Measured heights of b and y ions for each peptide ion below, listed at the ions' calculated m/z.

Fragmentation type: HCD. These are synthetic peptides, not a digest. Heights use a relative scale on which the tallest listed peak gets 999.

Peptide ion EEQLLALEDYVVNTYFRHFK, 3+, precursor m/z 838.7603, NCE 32
147.11 91 y1+
259.09 117 b2+
294.18 143 y2+
387.15 402 b3+
431.24 91 y3+
500.24 143 b4+
556.79 26 y8++
587.34 104 y4+
606.32 91 y9++
613.32 52 b5+
655.85 78 y10++
684.36 39 b6+
734.41 130 y5+
737.39 208 y11++
794.90 195 y12++
859.42 311 y13++
897.47 143 y6+
915.96 506 y14++
951.48 999 y15++
998.52 182 y7+
1008.02 545 y16++
1064.56 208 y17++
1112.56 376 y8+
1128.59 52 y18++
1211.63 454 y9+
1310.70 195 y10+
1473.76 104 y11+
1588.79 91 y12+
1717.83 52 y13+

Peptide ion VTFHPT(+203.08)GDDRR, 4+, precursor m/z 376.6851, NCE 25
166.11 170 y2++
175.12 140 y1+
201.12 170 b2+
223.63 999 y3++
309.65 20 y5++
331.22 180 y2+
386.18 140 y8+++
446.25 50 y3+
485.25 120 b4+
618.30 20 y5+

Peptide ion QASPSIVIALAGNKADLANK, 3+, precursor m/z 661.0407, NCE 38
147.11 390 y1+
200.10 659 b2+
261.16 599 y2+
287.14 250 b3+
332.19 270 y3+
445.28 400 y4+
501.27 230 y10++
557.81 160 y11++
560.30 230 y5+
593.33 230 y12++
631.34 440 y6+
649.88 260 y13++
683.37 50 b7+
699.41 190 y14++
759.44 220 y7+
799.47 60 y16++
873.48 180 y8+
930.50 749 y9+
1001.54 999 y10+
1114.62 539 y11+
1185.66 589 y12+
1298.74 260 y13+
1397.81 70 y14+

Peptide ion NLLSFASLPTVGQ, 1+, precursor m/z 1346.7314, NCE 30
147.08 30 y1+
204.10 70 y2+
228.13 150 b2+
303.17 130 y3+
341.22 240 b3+
404.21 40 y4+
428.25 130 b4+
501.27 999 y5+
575.32 50 b5+
614.35 110 y6+
646.36 130 b6+
733.39 130 b7+
846.47 50 b8+

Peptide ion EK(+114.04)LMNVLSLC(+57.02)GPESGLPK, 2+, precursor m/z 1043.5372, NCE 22
244.17 609 y2+
372.19 280 b2+
414.27 110 y4+
485.27 170 b3+
616.31 120 b4+
727.40 90 y7+
730.36 170 b5+
784.42 500 y8+
829.42 450 b6+
942.51 490 b7+
944.45 769 y9+
979.02 130 y17++
1029.54 190 b8+
1057.53 330 y10+
1142.62 220 b9+
1144.57 999 y11+
1257.65 789 y12+
1302.65 150 b10+
1356.72 220 y13+
1470.76 320 y14+
1601.80 190 y15+

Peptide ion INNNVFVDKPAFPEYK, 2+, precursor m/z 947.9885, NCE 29
147.11 150 y1+
228.13 220 b2+
310.18 539 y2+
342.18 170 b3+
456.22 350 b4+
536.27 999 y4+
555.29 350 b5+
683.34 210 y5+
702.36 110 b6+
834.43 140 y14++
851.43 789 y7+
891.45 220 y15++
916.45 290 b8+
979.52 390 y8+
1094.55 400 y9+
1193.62 260 y10+
1340.69 679 y11+
1359.71 150 b12+
1439.76 200 y12+
1585.80 130 b14+

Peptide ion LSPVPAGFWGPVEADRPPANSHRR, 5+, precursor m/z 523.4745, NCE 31
175.12 160 y1+
201.12 130 b2+
298.18 30 b3+
364.20 40 y9+++
397.24 50 b4+
402.55 20 y10+++
426.23 70 y11+++
467.75 60 y8++
469.24 80 y12+++
494.30 10 b5+
502.26 110 y13+++
534.61 619 y14+++
545.80 160 y9++
553.62 999 y15+++
603.32 40 y10++
615.65 270 y16+++
622.36 100 b7+
638.83 70 y11++
664.67 30 y17+++
683.68 110 y18+++
703.36 150 y12++
707.36 70 y19+++
739.71 70 y20+++
752.89 80 y13++
769.42 50 b8+
801.42 70 y14++
829.93 110 y15++
922.97 30 y16++
934.50 10 y8+

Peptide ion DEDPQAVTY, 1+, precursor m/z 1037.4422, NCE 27
245.08 20 b2+
283.13 30 y2+
360.10 110 b3+
457.16 40 b4+
585.22 170 b5+
656.25 879 b6+
678.35 230 y6+
755.32 999 b7+
856.37 180 b8+

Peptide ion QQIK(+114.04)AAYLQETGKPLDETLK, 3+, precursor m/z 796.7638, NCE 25
147.11 90 y1+
257.12 150 b2+
361.24 40 y3+
370.21 60 b3+
472.28 30 y8++
490.29 80 y4+
551.31 90 y10++
605.31 40 y5+
612.35 40 b4+
615.83 50 y11++
679.86 70 y12++
736.40 200 y13++
815.45 340 y7+
817.94 260 y14++
853.45 480 y15++
888.97 999 y16++
943.55 40 y8+
1000.57 100 y9+
1010.04 549 y17++
1066.58 470 y18++
1101.61 100 y10+
1121.59 40 b19++
1230.66 60 y11+

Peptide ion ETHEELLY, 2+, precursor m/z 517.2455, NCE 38
182.08 999 y1+
295.17 110 y2+
368.16 160 b3+
497.20 230 b4+
626.24 579 b5+
739.33 260 b6+
852.41 30 b7+

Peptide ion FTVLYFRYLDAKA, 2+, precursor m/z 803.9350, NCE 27
218.15 480 y2+
249.12 350 b2+
289.19 959 y3+
348.19 310 b3+
404.21 210 y4+
461.28 160 b4+
517.30 30 y5+
573.80 30 y9++
624.34 70 b5+
630.34 150 y10++
659.85 70 b10++
679.88 330 y11++
680.36 190 y6+
695.36 40 b11++
730.40 160 y12++
759.41 100 b12++
771.41 20 b6+
836.46 120 y7+
927.51 100 b7+
983.53 340 y8+
1090.57 80 b8+
1146.59 500 y9+
1203.66 290 b9+
1259.68 320 y10+
1318.68 999 b10+
1358.75 120 y11+
1389.72 599 b11+

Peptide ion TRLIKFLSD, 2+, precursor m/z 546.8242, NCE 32
134.04 102 y1+
221.08 795 y2+
258.16 122 b2+
334.16 163 y3+
371.24 795 b3+
380.25 428 b6++
436.79 652 b7++
480.31 245 b8++
481.23 41 y4+
484.32 591 b4+
609.32 122 y5+
612.42 999 b5+
759.49 571 b6+
835.49 41 y7+
872.57 387 b7+

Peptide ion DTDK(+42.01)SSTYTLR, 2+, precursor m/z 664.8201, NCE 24
175.12 90 y1+
217.08 100 b2+
288.20 60 y2+
332.11 50 b3+
389.25 170 y3+
499.27 120 y8++
502.21 230 b4+
552.31 160 y4+
556.78 200 y9++
589.25 100 b5+
607.31 50 y10++
653.36 180 y5+
676.28 20 b6+
740.39 509 y6+
827.43 999 y7+
997.53 180 y8+
1112.56 160 y9+